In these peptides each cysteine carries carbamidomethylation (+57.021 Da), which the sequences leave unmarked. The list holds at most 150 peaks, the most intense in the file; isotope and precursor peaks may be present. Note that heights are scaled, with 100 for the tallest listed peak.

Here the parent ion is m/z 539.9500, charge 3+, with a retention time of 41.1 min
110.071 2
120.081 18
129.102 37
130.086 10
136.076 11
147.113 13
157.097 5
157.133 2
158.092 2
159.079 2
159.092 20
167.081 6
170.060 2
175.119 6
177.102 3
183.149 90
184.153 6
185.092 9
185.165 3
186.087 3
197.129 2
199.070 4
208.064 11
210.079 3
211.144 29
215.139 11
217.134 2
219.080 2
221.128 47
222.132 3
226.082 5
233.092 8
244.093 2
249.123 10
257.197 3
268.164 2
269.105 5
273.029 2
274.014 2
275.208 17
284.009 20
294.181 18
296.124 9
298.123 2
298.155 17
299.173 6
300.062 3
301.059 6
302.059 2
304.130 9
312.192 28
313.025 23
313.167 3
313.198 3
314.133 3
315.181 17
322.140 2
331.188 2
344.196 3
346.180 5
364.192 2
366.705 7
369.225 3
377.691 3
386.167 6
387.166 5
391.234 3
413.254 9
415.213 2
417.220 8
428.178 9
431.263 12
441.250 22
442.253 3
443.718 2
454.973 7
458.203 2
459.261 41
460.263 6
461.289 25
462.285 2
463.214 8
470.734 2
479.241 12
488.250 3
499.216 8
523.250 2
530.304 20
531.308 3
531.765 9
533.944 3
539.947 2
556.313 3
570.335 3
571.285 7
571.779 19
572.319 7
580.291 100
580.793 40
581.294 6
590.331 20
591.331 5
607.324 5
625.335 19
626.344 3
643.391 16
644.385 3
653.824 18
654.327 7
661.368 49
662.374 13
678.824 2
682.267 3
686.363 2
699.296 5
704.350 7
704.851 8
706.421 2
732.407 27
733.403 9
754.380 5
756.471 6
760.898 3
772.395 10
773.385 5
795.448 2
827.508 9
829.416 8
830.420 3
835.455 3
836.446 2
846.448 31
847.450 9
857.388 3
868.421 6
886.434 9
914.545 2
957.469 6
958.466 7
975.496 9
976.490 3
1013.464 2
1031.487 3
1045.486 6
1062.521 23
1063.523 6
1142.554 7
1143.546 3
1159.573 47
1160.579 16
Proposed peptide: PITFPSENAAEWKK, very high
Molecular formula: C75H112N18O22
Monoisotopic mass: 1616.8199 Da
Precursor mass error: +5.1 ppm
From protein: Glucoside xylosyltransferase 1 (GXYLT1, Q4G148)
Position in protein: 178-191
Neutral mass: 1616.828 Da
Fragment matches:
m/z 120.081: imm. F
m/z 129.102: y1-H2O
m/z 130.086: y1-NH3
m/z 147.113: y1
m/z 157.097: internal PS-CO
m/z 158.092: internal NA-CO
m/z 159.092: imm. W
m/z 167.081: internal PS-H2O
m/z 183.149: a2
m/z 184.153: a2 iso1
m/z 185.092: internal PS
m/z 186.087: internal NA
m/z 197.129: internal IT-H2O
m/z 211.144: b2
m/z 215.139: internal IT
m/z 221.128: internal TF-CO
m/z 222.132: internal TF-CO iso1
m/z 226.082: internal EN-H2O
m/z 244.093: internal EN
m/z 249.123: internal TF
m/z 257.197: y2-H2O
m/z 275.208: y2
m/z 294.181: b3-H2O
m/z 296.124: internal PSE-H2O
m/z 312.192: b3
m/z 313.198: b3 iso1
m/z 314.133: internal PSE
m/z 315.181: internal WK
m/z 331.188: y5++
m/z 366.705: y6++
m/z 386.167: internal ENAA
m/z 387.166: internal AEW
m/z 415.213: y7-NH3++
m/z 428.178: internal PSEN
m/z 431.263: a4
m/z 441.250: b4-H2O
m/z 442.253: b4-H2O iso1
m/z 458.203: internal AAEW
m/z 459.261: b4
m/z 460.263: b4 iso1
m/z 461.289: y3
m/z 479.241: y8-H2O++
m/z 488.250: y8++
m/z 499.216: internal PSENA
m/z 523.250: y9-NH3++
m/z 531.765: y9++
m/z 533.944: parent-H2O+++
m/z 539.947: parent+++
m/z 556.313: b5
m/z 571.285: y10-H2O++
m/z 571.779: y10-NH3++
m/z 572.319: y4-H2O
m/z 580.291: y10++
m/z 580.793: y10++ iso1
m/z 581.294: y10++ iso2
m/z 590.331: y4
m/z 591.331: y4 iso1
m/z 625.335: b6-H2O
m/z 653.824: y11++
m/z 654.327: y11++ iso1
m/z 661.368: y5
m/z 662.374: y5 iso1
m/z 704.350: y12++
m/z 704.851: y12++ iso1
m/z 732.407: y6
m/z 754.380: b7-H2O
m/z 760.898: y13++
m/z 772.395: b7
m/z 829.416: y7-NH3
m/z 830.420: y7-NH3 iso1
m/z 846.448: y7
m/z 847.450: y7 iso1
m/z 868.421: b8-H2O
m/z 886.434: b8
m/z 957.469: b9
m/z 958.466: y8-NH3
m/z 975.496: y8
m/z 976.490: y8 iso1
m/z 1045.486: y9-NH3
m/z 1062.521: y9
m/z 1063.523: y9 iso1
m/z 1142.554: y10-NH3
m/z 1159.573: y10
m/z 1160.579: y10 iso1

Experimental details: The biological source of the sample is Homo sapiens. Peptide fragmentation: HCD.